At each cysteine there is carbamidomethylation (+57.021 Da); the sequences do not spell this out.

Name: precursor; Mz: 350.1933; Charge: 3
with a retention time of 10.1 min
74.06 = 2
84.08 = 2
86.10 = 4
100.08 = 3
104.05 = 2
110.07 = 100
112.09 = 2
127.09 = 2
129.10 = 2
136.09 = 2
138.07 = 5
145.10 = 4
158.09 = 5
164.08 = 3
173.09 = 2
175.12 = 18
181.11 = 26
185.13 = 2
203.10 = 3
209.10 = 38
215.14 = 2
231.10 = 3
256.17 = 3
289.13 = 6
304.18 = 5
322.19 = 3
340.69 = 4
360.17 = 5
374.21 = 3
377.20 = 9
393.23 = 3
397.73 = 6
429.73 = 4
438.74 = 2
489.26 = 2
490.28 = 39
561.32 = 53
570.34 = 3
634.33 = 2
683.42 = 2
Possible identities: {"HAPRVPDTR": "moderate"}
Precursor neutral mass: 1047.558 Da
What each peak is:
y1+ +R	175.12
b2+ +HA	209.10
b5+ +PRV	561.32
y1-NH3+	158.09
a2+	181.11
immonium T	74.06
immonium H	110.07
immonium R-NH3	112.09

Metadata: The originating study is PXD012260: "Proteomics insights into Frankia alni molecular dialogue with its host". Sample organism: Frankia alni ACN14a. Experimental condition: strain: ACN14a. Cleaved with trypsin. The instrument used was Q Exactive.